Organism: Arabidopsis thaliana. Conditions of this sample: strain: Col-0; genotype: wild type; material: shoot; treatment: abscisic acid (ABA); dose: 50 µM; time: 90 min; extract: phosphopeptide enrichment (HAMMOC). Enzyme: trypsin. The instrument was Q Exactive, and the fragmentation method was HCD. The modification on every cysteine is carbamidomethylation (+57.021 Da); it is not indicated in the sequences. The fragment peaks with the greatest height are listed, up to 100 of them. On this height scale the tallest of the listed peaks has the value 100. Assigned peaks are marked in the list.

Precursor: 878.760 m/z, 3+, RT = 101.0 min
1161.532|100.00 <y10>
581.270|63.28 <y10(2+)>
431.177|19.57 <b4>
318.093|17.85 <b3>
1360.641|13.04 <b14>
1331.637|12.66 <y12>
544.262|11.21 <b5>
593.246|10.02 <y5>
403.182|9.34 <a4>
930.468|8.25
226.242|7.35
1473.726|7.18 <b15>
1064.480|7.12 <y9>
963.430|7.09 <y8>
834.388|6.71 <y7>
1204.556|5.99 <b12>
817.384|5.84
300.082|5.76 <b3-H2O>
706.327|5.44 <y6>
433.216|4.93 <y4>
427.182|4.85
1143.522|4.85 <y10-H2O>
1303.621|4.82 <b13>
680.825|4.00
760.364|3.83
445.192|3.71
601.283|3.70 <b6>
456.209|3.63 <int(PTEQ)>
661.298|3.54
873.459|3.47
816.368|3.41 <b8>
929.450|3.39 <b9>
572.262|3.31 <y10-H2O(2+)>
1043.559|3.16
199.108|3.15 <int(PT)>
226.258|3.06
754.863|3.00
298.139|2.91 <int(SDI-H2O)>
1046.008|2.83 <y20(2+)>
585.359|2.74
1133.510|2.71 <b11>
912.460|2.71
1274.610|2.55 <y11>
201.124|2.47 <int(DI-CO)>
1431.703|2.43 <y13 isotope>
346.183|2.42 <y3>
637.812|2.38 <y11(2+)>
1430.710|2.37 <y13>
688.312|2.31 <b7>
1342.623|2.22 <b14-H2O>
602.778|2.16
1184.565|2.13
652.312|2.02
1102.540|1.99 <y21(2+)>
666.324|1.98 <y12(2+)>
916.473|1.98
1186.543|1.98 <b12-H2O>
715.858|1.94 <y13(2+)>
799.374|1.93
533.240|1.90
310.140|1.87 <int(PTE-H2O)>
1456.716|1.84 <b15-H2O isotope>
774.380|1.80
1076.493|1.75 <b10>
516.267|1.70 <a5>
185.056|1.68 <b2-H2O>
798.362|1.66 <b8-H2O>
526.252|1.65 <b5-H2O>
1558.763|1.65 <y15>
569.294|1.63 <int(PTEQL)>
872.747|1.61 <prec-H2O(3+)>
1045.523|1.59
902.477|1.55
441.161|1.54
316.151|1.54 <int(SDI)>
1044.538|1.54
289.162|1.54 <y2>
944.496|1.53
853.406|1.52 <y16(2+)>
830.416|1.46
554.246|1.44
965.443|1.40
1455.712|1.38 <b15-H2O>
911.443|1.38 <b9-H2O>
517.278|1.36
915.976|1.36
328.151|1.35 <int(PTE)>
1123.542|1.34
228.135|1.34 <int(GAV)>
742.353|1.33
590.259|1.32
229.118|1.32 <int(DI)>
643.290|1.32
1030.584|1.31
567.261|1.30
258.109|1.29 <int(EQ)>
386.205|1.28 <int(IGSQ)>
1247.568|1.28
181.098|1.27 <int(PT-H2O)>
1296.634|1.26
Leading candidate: DSDIIGSQIM(ox)GAVGIPTEQLCSGNR - confident, 99%
Mods: oxidation on M10
Molecular formula: C107H180N32O41S2
Calculated mass: 2633.2425 Da
Intensity explained: 80%
Bond coverage: 21 of 24
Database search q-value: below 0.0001
Precursor neutral mass: 2633.258 Da